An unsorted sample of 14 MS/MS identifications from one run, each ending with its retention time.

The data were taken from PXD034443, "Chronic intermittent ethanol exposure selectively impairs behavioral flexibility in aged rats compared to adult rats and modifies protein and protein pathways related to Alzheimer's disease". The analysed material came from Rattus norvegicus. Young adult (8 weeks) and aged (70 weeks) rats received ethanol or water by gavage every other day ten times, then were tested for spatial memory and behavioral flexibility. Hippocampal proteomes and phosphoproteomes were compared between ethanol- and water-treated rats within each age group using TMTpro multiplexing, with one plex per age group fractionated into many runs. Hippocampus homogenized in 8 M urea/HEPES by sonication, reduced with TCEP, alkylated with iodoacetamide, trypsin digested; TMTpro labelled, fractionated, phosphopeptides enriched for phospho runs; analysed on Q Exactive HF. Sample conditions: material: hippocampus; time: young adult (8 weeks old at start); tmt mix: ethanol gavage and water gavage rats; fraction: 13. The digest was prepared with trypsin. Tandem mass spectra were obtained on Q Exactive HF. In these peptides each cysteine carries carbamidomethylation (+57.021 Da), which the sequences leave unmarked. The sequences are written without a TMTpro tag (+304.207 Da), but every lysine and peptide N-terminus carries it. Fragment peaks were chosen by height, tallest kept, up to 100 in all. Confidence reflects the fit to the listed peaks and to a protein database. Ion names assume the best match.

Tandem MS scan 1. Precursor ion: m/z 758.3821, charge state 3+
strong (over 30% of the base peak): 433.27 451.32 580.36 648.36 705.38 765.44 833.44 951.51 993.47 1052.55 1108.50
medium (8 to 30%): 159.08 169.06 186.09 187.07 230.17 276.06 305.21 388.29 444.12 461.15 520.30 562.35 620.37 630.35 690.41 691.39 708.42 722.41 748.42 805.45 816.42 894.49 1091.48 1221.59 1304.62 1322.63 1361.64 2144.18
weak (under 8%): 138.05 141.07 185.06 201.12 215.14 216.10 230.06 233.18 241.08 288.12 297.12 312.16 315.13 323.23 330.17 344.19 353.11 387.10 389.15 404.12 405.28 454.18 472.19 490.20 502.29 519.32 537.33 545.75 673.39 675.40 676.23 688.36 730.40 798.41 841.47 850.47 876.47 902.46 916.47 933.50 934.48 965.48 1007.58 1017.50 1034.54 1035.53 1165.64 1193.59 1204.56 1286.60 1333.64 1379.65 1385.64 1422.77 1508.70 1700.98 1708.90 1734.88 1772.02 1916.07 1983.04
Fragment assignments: [(1108.50, "b_7"), (833.44, "b_5"), (765.44, "y_4"), (580.36, "y_2"), (451.32, "y_1"), (648.36, "b_3"), (951.51, "y_6"), (433.27, "b_1"), (705.38, "b_4"), (1052.55, "y_7"), (993.47, "b_6"), (276.06, "int. CD"), (520.30, "b_2"), (1221.59, "b_8"), (1322.63, "b_9"), (708.42, "y_3"), (186.09, "int. QG"), (630.35, "b_3-H2O"), (748.42, "y_4-NH3"), (894.49, "y_5"), (805.45, "a_5"), (562.35, "y_2-H2O"), (1091.48, "b_7-NH3"), (1304.62, "b_9-H2O"), (159.08, "int. TG"), (187.07, "int. GE"), (816.42, "b_5-NH3"), (691.39, "y_3-NH3"), (305.21, "cleaved tag"), (690.41, "y_3-H2O"), (620.37, "a_3"), (461.15, "int. GQCD"), (1361.64, "b_10-H2O"), (169.06, "int. GE-H2O"), (297.12, "int. EGQ-H2O"), (288.12, "int. TGE"), (965.48, "a_6"), (934.48, "y_6-NH3"), (876.47, "y_5-H2O"), (502.29, "b_2-H2O"), (389.15, "int. CDL"), (1034.54, "y_7-H2O"), (405.28, "a_1"), (1035.53, "y_7-NH3"), (1379.65, "b_10"), (1193.59, "a_8"), (215.14, "int. LT"), (404.12, "int. QCD"), (141.07, "int. TG-H2O"), (1165.64, "y_8"), (933.50, "y_6-H2O"), (330.17, "int. DLT"), (688.36, "b_4-NH3"), (312.16, "int. DLT-H2O"), (490.20, "int. CDLT"), (1204.56, "b_8-NH3"), (315.13, "int. EGQ"), (216.10, "int. SQ"), (1508.70, "b_11")]
Match: QSQGQCDLTGEGQEK - secure
Elution time: 36.1 minutes

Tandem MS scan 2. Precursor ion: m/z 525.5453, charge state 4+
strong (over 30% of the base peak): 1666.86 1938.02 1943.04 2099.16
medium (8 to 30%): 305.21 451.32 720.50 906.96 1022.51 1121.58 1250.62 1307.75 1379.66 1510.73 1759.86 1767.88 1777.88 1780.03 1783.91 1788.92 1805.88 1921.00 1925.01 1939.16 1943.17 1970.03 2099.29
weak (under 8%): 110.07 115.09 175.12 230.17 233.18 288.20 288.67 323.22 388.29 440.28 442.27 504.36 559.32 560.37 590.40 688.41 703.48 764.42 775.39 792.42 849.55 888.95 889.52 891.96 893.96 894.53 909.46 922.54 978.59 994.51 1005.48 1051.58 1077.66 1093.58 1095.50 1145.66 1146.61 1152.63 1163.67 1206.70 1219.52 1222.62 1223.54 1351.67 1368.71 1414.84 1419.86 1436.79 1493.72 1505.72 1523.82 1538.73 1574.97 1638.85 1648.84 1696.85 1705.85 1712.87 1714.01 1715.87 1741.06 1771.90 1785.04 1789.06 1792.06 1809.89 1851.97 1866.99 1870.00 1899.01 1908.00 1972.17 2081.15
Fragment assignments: [(2099.16, "precursor"), (1379.66, "b_9"), (1250.62, "b_8"), (720.50, "y_3"), (1022.51, "b_6"), (451.32, "y_1"), (1307.75, "y_8"), (305.21, "cleaved tag"), (1121.58, "b_7"), (1077.66, "y_6"), (590.40, "y_2-NH3"), (1648.84, "b_11"), (1351.67, "a_9"), (1206.70, "y_7"), (1523.82, "y_10"), (994.51, "a_6"), (849.55, "y_4"), (1638.85, "y_11"), (288.67, "b_2++"), (792.42, "b_4"), (1222.62, "a_8"), (775.39, "b_4-NH3"), (559.32, "b_2-NH3"), (703.48, "y_3-NH3"), (1093.58, "a_7"), (978.59, "y_5"), (1005.48, "b_6-NH3"), (764.42, "a_4"), (1436.79, "y_9")]
Match: RDSETEVEELRK - secure
Elution time: 34.4 minutes

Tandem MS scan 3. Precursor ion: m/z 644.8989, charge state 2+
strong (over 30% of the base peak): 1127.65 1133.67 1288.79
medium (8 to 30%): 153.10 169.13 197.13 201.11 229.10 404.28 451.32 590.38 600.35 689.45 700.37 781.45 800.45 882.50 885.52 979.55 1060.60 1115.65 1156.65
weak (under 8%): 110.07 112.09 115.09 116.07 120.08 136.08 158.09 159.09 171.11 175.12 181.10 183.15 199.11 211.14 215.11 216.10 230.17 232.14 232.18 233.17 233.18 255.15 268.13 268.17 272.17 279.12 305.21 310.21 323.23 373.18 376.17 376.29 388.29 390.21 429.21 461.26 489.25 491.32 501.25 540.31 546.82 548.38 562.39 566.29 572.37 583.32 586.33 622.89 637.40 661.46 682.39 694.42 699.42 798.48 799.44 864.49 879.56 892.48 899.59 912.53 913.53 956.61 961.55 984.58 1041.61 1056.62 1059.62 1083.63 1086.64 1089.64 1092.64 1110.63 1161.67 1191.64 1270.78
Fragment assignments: [(1288.79, "precursor"), (689.45, "b_4"), (885.52, "y_9"), (781.45, "y_8-NH3"), (600.35, "y_6"), (590.38, "b_3"), (404.28, "b_1"), (583.32, "y_6-NH3"), (175.12, "y_1"), (305.21, "cleaved tag"), (376.29, "a_1"), (699.42, "y_7"), (491.32, "b_2"), (798.48, "y_8"), (373.18, "y_4-NH3"), (158.09, "y_1-NH3"), (562.39, "a_3"), (899.59, "b_6"), (112.09, "Imm-R-NH3"), (661.46, "a_4"), (572.37, "b_3-H2O"), (390.21, "y_4"), (215.11, "y_2-NH3"), (682.39, "y_7-NH3"), (232.14, "y_2"), (956.61, "b_7")]
Match: VSVVPLGTGR - secure
Elution time: 60.2 minutes

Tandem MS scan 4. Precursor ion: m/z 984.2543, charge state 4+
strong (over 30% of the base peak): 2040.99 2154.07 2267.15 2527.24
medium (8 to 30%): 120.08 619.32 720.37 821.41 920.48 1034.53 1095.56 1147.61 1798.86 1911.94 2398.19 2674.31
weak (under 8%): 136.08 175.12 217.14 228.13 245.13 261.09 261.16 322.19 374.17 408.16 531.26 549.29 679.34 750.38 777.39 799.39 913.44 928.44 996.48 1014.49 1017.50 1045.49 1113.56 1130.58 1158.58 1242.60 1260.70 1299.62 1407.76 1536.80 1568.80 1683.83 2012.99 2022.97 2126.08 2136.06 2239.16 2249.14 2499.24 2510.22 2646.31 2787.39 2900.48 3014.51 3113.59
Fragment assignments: [(2040.99, "b_15"), (2154.07, "b_16"), (2267.15, "b_17"), (2527.24, "b_19"), (821.41, "y_7"), (1034.53, "y_9"), (1095.56, "b_7-H2O"), (2674.31, "b_20"), (1798.86, "b_13"), (2398.19, "b_18"), (1911.94, "b_14"), (1147.61, "y_10"), (120.08, "Imm-F"), (720.37, "y_6"), (920.48, "y_8"), (619.32, "y_5"), (322.19, "y_2"), (2787.39, "b_21"), (3113.59, "b_24"), (261.09, "int. ME"), (2126.08, "a_16"), (750.38, "b_4"), (1260.70, "y_11"), (2022.97, "b_15-H2O"), (2136.06, "b_16-H2O"), (1130.58, "y_10-NH3"), (531.26, "y_4-NH3"), (913.44, "b_5"), (2499.24, "a_19"), (2646.31, "a_20"), (1014.49, "b_6"), (1017.50, "y_9-NH3"), (2012.99, "a_15"), (2239.16, "a_17"), (374.17, "int. LME"), (2249.14, "b_17-H2O"), (175.12, "y_1"), (996.48, "b_6-H2O"), (1242.60, "b_8"), (1407.76, "y_12"), (1683.83, "b_12"), (1568.80, "b_11"), (245.13, "int. LM"), (679.34, "b_3"), (1113.56, "b_7"), (228.13, "int. LN"), (217.14, "int. LM-CO"), (136.08, "Imm-Y"), (3014.51, "b_23"), (2510.22, "b_19-NH3"), (1536.80, "y_13"), (261.16, "int. FL"), (1299.62, "b_9"), (2900.48, "b_22"), (408.16, "int. MEF")]
Match: ENMAYTVEGIRDDIEILMEFLLNVTTAPEFR - secure
Elution time: 109.7 minutes

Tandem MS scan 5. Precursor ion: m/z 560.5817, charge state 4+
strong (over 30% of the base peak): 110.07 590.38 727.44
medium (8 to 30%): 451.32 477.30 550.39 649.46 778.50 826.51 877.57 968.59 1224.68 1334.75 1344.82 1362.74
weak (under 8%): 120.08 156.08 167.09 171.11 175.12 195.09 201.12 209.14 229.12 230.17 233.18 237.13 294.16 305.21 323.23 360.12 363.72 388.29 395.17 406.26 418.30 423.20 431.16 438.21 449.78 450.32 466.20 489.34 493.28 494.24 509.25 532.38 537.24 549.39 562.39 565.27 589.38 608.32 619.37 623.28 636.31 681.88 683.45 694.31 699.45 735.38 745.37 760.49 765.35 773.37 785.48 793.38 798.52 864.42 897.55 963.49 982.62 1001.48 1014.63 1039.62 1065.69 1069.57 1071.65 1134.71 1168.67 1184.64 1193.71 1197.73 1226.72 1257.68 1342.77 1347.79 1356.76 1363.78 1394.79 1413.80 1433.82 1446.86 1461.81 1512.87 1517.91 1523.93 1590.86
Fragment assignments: [(110.07, "Imm-H"), (590.38, "b_3"), (727.44, "b_4"), (451.32, "y_1"), (778.50, "y_4"), (550.39, "y_2"), (1334.75, "a_11"), (477.30, "b_2"), (968.59, "b_7"), (826.51, "b_5"), (649.46, "y_3"), (877.57, "y_5"), (1362.74, "b_11"), (1413.80, "y_11"), (1168.67, "b_9"), (1590.86, "b_13"), (1039.62, "b_8"), (562.39, "a_3"), (699.45, "a_4"), (305.21, "cleaved tag"), (1512.87, "y_12"), (167.09, "int. GH-CO"), (760.49, "y_4-H2O"), (681.88, "b_11++"), (229.12, "int. VE"), (1014.63, "y_6"), (209.14, "int. HV-CO"), (1071.65, "y_7"), (237.13, "int. HV"), (406.26, "b_1"), (195.09, "int. GH"), (1342.77, "y_10"), (532.38, "y_2-H2O"), (1461.81, "b_12"), (423.20, "int. EGHV"), (201.12, "int. VE-CO"), (798.52, "a_5"), (897.55, "b_6"), (1433.82, "a_12"), (395.17, "int. AEGH"), (294.16, "int. GHV"), (171.11, "int. VA")]
Match: TALHVAAAEGHVEVVK - secure
Elution time: 48.5 minutes

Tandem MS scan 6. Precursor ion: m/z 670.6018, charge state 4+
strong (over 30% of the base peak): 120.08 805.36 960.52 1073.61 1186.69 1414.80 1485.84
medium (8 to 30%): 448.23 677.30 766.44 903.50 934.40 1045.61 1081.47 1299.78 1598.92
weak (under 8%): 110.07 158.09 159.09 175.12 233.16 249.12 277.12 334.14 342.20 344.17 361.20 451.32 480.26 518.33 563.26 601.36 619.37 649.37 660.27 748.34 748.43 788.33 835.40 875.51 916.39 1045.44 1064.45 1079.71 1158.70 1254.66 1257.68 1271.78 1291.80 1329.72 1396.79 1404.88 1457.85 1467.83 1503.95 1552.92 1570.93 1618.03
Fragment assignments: [(1414.80, "b_10"), (1485.84, "b_11"), (120.08, "Imm-F"), (805.36, "y_7"), (960.52, "b_6"), (1186.69, "b_8"), (1073.61, "b_7"), (934.40, "y_8"), (1045.61, "a_7"), (1081.47, "y_9"), (903.50, "b_5"), (1299.78, "b_9"), (448.23, "y_3"), (677.30, "y_5"), (766.44, "b_4"), (1598.92, "b_12"), (916.39, "y_8-H2O"), (748.34, "y_6"), (175.12, "y_1"), (110.07, "Imm-H"), (1158.70, "a_8"), (563.26, "y_4"), (277.12, "int. FE"), (1457.85, "a_11"), (249.12, "int. TF"), (619.37, "b_3"), (875.51, "a_5"), (788.33, "y_7-NH3"), (1570.93, "a_12"), (361.20, "y_2"), (660.27, "y_5-NH3"), (1271.78, "a_9"), (159.09, "Imm-W"), (1396.79, "b_10-H2O"), (344.17, "y_2-NH3"), (748.43, "b_4-H2O"), (334.14, "int. FEG"), (518.33, "b_2"), (1467.83, "b_11-H2O"), (601.36, "b_3-H2O"), (342.20, "int. LLD"), (1064.45, "y_9-NH3"), (158.09, "y_1-NH3")]
Match: NVTFHGILLDALFEGANDSWR - secure
Elution time: 98.0 minutes

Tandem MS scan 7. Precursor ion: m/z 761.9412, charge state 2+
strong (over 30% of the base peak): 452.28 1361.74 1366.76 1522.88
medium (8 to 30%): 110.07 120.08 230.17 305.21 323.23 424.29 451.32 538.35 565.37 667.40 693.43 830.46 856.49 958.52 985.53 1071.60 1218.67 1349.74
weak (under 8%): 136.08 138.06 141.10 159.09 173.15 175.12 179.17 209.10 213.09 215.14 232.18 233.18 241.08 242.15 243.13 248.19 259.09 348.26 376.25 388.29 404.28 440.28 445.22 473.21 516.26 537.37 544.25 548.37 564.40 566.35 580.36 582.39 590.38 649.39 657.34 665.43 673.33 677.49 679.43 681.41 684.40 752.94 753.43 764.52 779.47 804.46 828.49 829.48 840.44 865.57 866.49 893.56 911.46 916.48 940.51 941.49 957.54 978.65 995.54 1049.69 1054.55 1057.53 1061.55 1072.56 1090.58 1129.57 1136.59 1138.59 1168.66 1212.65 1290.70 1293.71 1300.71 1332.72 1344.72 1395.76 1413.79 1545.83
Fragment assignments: [(1522.88, "precursor"), (452.28, "b_1"), (693.43, "b_3"), (451.32, "y_1"), (830.46, "y_4"), (985.53, "b_5"), (565.37, "b_2"), (538.35, "y_2"), (305.21, "cleaved tag"), (667.40, "y_3"), (1071.60, "y_6"), (958.52, "y_5"), (856.49, "b_4"), (424.29, "a_1"), (120.08, "Imm-F"), (1072.56, "b_6"), (941.49, "y_5-NH3"), (828.49, "a_4"), (136.08, "Imm-Y"), (665.43, "a_3"), (940.51, "y_5-H2O"), (957.54, "a_5"), (537.37, "a_2"), (752.94, "precursor-H2O++"), (649.39, "y_3-H2O"), (753.43, "precursor-NH3++"), (1054.55, "b_6-H2O")]
Match: FLQYESK - secure
Elution time: 63.0 minutes

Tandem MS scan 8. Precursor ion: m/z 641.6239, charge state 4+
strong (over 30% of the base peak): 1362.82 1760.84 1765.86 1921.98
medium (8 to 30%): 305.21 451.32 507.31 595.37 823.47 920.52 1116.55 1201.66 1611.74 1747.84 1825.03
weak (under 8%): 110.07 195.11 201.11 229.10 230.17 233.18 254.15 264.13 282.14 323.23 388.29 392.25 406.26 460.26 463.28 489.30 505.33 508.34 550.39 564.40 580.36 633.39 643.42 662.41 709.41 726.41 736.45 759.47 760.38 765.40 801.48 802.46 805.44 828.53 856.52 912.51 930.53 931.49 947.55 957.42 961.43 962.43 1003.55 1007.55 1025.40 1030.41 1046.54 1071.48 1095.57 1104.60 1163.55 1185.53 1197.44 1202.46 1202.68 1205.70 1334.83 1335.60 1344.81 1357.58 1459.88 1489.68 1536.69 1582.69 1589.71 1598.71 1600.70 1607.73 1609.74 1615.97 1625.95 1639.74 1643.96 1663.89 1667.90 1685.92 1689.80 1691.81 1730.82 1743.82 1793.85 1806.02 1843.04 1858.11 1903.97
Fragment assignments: [(1362.82, "b_7"), (920.52, "y_6"), (823.47, "y_5"), (507.31, "b_2"), (1201.66, "y_9"), (451.32, "y_1"), (595.37, "y_3"), (305.21, "cleaved tag"), (1643.96, "b_10"), (1344.81, "b_7-H2O"), (1334.83, "a_7"), (726.41, "y_4"), (856.52, "int. PPTQK"), (282.14, "int. PPS"), (508.34, "y_2"), (489.30, "b_2-H2O"), (406.26, "b_1"), (1615.97, "a_10"), (264.13, "int. PPS-H2O"), (1625.95, "b_10-H2O"), (930.53, "b_6"), (1104.60, "y_8"), (802.46, "b_5"), (1007.55, "y_7"), (759.47, "int. PTQK"), (1459.88, "b_8"), (912.51, "b_6-H2O"), (662.41, "int. TQK")]
Match: TTPPTQKPPSPPMSGK - secure
Elution time: 46.4 minutes

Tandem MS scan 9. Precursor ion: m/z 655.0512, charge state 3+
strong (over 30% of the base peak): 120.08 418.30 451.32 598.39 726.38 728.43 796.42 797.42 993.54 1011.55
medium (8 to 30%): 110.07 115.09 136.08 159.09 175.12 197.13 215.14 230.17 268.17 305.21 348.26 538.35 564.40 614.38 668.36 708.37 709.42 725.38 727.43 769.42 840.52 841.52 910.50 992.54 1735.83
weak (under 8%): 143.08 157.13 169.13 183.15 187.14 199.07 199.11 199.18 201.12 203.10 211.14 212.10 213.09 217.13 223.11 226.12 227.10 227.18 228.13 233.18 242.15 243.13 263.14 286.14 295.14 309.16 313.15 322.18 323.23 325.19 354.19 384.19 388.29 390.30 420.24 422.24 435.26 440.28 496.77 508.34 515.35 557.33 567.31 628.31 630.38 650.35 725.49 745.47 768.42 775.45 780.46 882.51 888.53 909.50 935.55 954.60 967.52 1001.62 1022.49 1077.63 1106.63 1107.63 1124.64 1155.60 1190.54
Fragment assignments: [(451.32, "y_1"), (598.39, "y_2"), (796.42, "b_5"), (120.08, "Imm-F"), (725.38, "b_4"), (727.43, "y_3"), (668.36, "b_3"), (305.21, "cleaved tag"), (709.42, "y_3-H2O"), (992.54, "b_7-H2O"), (840.52, "y_4"), (650.35, "b_3-H2O"), (909.50, "b_6"), (420.24, "b_1"), (567.31, "b_2"), (768.42, "a_5"), (242.15, "int. GAI")]
Match: DFTGAITLLEFK - secure
Elution time: 99.5 minutes

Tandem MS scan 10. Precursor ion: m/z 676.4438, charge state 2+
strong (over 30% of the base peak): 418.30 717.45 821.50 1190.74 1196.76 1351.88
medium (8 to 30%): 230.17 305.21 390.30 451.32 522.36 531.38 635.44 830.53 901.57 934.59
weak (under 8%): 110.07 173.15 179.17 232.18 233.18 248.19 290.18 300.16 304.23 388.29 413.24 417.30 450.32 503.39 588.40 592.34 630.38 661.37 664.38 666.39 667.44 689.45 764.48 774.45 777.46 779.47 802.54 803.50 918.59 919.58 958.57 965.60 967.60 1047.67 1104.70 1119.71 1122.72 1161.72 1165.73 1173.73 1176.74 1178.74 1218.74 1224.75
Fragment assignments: [(1351.88, "precursor"), (418.30, "b_1"), (717.45, "b_4"), (821.50, "y_5"), (934.59, "y_6"), (531.38, "b_2"), (830.53, "b_5"), (451.32, "y_1"), (901.57, "b_6"), (522.36, "y_2"), (390.30, "a_1"), (635.44, "y_3"), (305.21, "cleaved tag"), (588.40, "b_3"), (689.45, "a_4"), (764.48, "y_4"), (503.39, "a_2"), (802.54, "a_5"), (300.16, "int. IGE"), (667.44, "precursor-H2O++"), (803.50, "y_5-H2O"), (413.24, "int. IGEL")]
Match: LIGELAK - secure
Elution time: 70.9 minutes

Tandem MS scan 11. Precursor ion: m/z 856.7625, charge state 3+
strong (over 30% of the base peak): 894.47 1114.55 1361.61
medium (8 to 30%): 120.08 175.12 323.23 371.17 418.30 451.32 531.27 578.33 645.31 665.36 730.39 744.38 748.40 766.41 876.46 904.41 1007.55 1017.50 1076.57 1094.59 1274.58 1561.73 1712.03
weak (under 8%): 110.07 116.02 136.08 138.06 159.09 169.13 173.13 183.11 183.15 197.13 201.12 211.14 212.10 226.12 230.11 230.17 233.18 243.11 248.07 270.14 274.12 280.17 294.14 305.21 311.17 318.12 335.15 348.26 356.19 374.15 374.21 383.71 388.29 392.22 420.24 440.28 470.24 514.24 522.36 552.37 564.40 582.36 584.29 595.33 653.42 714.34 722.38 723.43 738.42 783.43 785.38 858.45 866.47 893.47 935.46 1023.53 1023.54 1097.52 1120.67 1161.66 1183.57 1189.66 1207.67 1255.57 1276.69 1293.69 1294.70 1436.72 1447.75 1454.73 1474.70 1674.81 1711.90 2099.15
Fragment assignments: [(1114.55, "y_9"), (894.47, "b_5"), (1361.61, "y_11"), (1076.57, "b_7-H2O"), (904.41, "y_7"), (1007.55, "b_6"), (1274.58, "y_10"), (531.27, "y_4"), (748.40, "b_4-H2O"), (645.31, "y_5"), (766.41, "b_4"), (1094.59, "b_7"), (578.33, "b_2"), (744.38, "y_6"), (665.36, "b_3"), (876.46, "b_5-H2O"), (418.30, "b_1"), (1017.50, "y_8"), (371.17, "int. CPL"), (1561.73, "y_13"), (175.12, "y_1"), (1276.69, "b_9-H2O"), (183.15, "int. PL-CO"), (305.21, "cleaved tag"), (1474.70, "y_12"), (201.12, "int. LS"), (1189.66, "b_8-H2O"), (311.17, "int. VNP"), (866.47, "a_5"), (1294.70, "b_9"), (514.24, "y_4-NH3"), (211.14, "int. PL"), (1207.67, "b_8"), (335.15, "y_2"), (173.13, "int. LS-CO"), (1097.52, "y_9-NH3"), (1436.72, "b_10-H2O"), (584.29, "int. PLCVN"), (230.11, "int. TQ"), (212.10, "int. NP"), (470.24, "int. PLCV"), (318.12, "y_2-NH3"), (1454.73, "b_10"), (248.07, "int. CS"), (738.42, "a_4"), (1674.81, "y_14"), (183.11, "int. LS-H2O"), (169.13, "int. PV-CO"), (197.13, "int. PV"), (374.15, "int. CVN")]
Match: LCSTQLSLSCPLCVNPVCR - secure
Elution time: 83.1 minutes

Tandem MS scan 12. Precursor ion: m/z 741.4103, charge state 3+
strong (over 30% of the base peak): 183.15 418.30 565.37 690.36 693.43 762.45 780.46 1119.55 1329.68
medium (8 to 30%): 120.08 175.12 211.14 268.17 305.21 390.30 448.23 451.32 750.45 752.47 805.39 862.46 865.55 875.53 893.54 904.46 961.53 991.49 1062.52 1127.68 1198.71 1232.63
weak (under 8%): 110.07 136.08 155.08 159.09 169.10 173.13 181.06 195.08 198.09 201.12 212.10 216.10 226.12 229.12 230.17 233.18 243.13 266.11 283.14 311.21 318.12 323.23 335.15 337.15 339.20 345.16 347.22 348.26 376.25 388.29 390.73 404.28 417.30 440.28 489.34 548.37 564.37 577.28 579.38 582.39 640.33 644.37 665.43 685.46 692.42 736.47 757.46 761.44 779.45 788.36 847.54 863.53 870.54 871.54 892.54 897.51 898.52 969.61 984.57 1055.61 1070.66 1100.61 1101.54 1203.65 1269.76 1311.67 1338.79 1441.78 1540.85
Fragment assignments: [(1329.68, "y_12"), (1119.55, "y_10"), (762.45, "b_4-H2O"), (780.46, "b_4"), (418.30, "b_1"), (183.15, "int. IP-CO"), (565.37, "b_2"), (690.36, "y_5"), (693.43, "b_3"), (120.08, "Imm-F"), (893.54, "b_5"), (991.49, "y_8"), (805.39, "y_6"), (1232.63, "y_11"), (875.53, "b_5-H2O"), (268.17, "int. PIG"), (1062.52, "y_9"), (904.46, "y_7"), (175.12, "y_1"), (865.55, "a_5"), (211.14, "int. IP"), (448.23, "y_3"), (305.21, "cleaved tag"), (752.47, "a_4"), (390.30, "a_1"), (198.09, "int. QS-H2O"), (577.28, "y_4"), (339.20, "int. PIGA"), (1311.67, "y_12-H2O"), (318.12, "y_2-NH3"), (1101.54, "y_10-H2O"), (173.13, "int. SI-CO"), (665.43, "a_3"), (243.13, "int. LE"), (201.12, "int. SI"), (216.10, "int. QS"), (335.15, "y_2"), (229.12, "int. DL"), (788.36, "y_6-NH3")]
Match: IFQSIPIGASVDLELCR - secure
Elution time: 97.6 minutes

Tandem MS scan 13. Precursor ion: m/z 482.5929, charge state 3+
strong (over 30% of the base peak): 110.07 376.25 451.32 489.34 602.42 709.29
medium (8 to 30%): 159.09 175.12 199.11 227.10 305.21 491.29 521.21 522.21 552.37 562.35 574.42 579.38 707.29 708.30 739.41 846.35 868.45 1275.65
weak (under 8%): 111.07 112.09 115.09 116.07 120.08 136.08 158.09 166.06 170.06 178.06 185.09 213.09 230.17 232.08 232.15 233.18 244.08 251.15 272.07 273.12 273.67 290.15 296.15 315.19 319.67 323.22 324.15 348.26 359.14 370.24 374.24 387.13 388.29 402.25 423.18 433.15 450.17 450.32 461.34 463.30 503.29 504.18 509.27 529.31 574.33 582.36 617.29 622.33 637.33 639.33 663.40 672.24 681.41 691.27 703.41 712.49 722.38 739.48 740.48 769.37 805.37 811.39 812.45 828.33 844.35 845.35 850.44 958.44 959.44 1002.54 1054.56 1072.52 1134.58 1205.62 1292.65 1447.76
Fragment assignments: [(110.07, "Imm-H"), (489.34, "b_2"), (602.42, "b_3"), (376.25, "b_1"), (175.12, "y_1"), (707.29, "y_5"), (159.09, "Imm-W"), (521.21, "y_4"), (305.21, "cleaved tag"), (574.42, "a_3"), (450.17, "y_3"), (461.34, "a_2"), (296.15, "int. HW-CO"), (324.15, "int. HW"), (433.15, "y_3-NH3"), (348.26, "a_1"), (844.35, "y_6"), (273.12, "y_2-NH3"), (158.09, "y_1-NH3"), (112.09, "Imm-R-NH3"), (504.18, "y_4-NH3"), (290.15, "y_2"), (251.15, "int. LH"), (739.48, "b_4"), (370.24, "b_4++"), (232.08, "int. AC")]
Match: ALLHWACDR - secure
Elution time: 54.8 minutes

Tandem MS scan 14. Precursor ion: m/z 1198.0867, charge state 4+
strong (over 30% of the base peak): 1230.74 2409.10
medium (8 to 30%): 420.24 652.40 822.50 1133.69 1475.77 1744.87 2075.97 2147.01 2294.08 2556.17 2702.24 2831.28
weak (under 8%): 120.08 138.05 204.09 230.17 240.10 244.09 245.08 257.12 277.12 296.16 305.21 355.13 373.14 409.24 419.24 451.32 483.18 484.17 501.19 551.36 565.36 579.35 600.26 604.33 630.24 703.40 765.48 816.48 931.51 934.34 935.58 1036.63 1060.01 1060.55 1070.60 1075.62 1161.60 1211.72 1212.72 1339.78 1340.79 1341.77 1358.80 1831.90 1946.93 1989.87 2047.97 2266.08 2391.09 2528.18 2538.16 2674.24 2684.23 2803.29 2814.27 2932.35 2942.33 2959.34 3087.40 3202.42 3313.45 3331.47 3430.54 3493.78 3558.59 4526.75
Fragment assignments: [(1230.74, "y_9"), (2409.10, "b_20"), (2556.17, "b_21"), (1475.77, "b_11"), (420.24, "b_1"), (822.50, "y_5"), (2294.08, "b_19"), (2147.01, "b_18"), (1133.69, "y_8"), (652.40, "y_3"), (1744.87, "b_14"), (2075.97, "b_17"), (1946.93, "b_16"), (931.51, "b_6"), (120.08, "Imm-F"), (1341.77, "y_10-NH3"), (1340.79, "y_10-H2O"), (935.58, "y_6"), (703.40, "b_4"), (565.36, "y_2"), (1358.80, "y_10"), (451.32, "y_1"), (1036.63, "y_7"), (765.48, "y_4"), (816.48, "b_5"), (2266.08, "a_19"), (2391.09, "b_20-H2O"), (373.14, "int. QDE"), (355.13, "int. QDE-H2O"), (296.16, "int. PPT"), (245.08, "int. DE"), (1212.72, "y_9-H2O"), (2528.18, "a_21"), (2538.16, "b_21-H2O"), (579.35, "int. PPTLGL"), (1060.55, "b_7"), (2814.27, "b_23-H2O"), (409.24, "int. PPTL"), (501.19, "int. EQQD"), (1161.60, "b_8"), (604.33, "b_3"), (244.09, "int. QD"), (1831.90, "b_15"), (305.21, "cleaved tag"), (257.12, "int. QQ"), (2942.33, "b_24-H2O"), (2047.97, "a_17"), (277.12, "int. FE")]
Match: DPSVLDETASRPGDSDEAFDFFEQQDEVQPPTLGLSNK - secure
Elution time: 93.7 minutes